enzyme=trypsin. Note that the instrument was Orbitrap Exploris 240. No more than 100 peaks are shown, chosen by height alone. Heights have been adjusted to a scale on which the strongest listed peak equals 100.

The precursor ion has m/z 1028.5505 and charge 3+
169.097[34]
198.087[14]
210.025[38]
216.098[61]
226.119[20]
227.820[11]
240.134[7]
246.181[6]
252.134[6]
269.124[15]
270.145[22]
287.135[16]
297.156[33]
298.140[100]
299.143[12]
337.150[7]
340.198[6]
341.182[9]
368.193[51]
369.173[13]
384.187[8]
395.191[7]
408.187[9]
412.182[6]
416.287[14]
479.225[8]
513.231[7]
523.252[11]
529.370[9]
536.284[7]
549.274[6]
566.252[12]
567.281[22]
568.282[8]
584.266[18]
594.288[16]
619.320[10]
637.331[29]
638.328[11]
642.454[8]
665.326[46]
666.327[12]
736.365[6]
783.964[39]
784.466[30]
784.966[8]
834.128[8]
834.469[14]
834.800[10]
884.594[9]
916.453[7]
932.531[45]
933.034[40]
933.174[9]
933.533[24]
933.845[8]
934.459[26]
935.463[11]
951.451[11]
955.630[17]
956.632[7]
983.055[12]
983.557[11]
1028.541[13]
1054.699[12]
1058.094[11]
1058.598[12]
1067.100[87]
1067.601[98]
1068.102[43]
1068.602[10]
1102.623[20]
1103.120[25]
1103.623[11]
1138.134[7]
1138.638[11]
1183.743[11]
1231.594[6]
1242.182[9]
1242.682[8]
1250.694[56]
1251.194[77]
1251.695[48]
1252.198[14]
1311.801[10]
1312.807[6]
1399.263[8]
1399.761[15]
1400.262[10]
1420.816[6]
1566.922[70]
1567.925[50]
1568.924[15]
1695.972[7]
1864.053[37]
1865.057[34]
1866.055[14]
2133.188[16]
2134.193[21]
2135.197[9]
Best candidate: NTAPAEPQAAPATPAEPSAQEVANKLLGLVK (prob. 0.99)
Precursor mass error: -0.1 ppm
Explained intensity: 84%
Neutral mass: 3082.630 Da
Identified fragments:
298.140 internal PAE
1067.601 y21(2+)+i
1067.100 y21(2+)
1251.194 y25(2+)+i
1566.922 y15
216.098 b2
1250.694 y25(2+)
368.193 internal PQAA
1567.925 y15+i
1251.695 y25(2+)+2i
932.531 y18(2+)
1068.102 y21(2+)+2i
933.034 y18(2+)+i
783.964 y15(2+)
1864.053 y18
169.097 internal AP
1865.057 y18+i
297.156 internal PQA
784.466 y15(2+)+i
1103.120 y22(2+)+i
933.533 y18(2+)+2i
270.145 internal TAP
567.281 internal PATPAE
2134.193 y21+i
1102.623 y22(2+)
226.119 internal PQ
584.266 b6
955.630 y9
287.135 b3
2133.188 y21
594.288 internal PAEPQA
1568.924 y15+2i
269.124 b3-H2O
1399.761 y28(2+)+i
198.087 b2-H2O
1252.198 y25(2+)+3i
416.287 y4
1866.055 y18+2i
983.055 y19(2+)
1058.598 y21-H2O(2+)+i
1054.699 y10
566.252 b6-H2O
299.143 internal PAE+i
1103.623 y22(2+)+2i
523.252 internal PAEPQ
1138.638 y23(2+)+i
1183.743 y11
983.557 y19(2+)+i
951.451 b10
1058.094 y21-H2O(2+)
1311.801 y12
1068.602 y21(2+)+3i
1400.262 y28(2+)+2i
884.594 y8
529.370 y5
2135.197 y21+2i
1242.182 y25-NH3(2+)
933.174 y28(3+)
341.182 internal TAPA
784.966 y15(2+)+2i
1399.263 y28(2+)
568.282 internal PATPAE+i
384.187 b4
1242.682 y25-NH3(2+)+i
642.454 y6
1695.972 y16
956.632 y9+i
513.231 internal PSAQE
240.134 internal APA
1138.134 y23(2+)
395.191 internal PAEP
536.284 internal PQAAPA
1312.807 y12+i
246.181 y2
252.134 internal TAP-H2O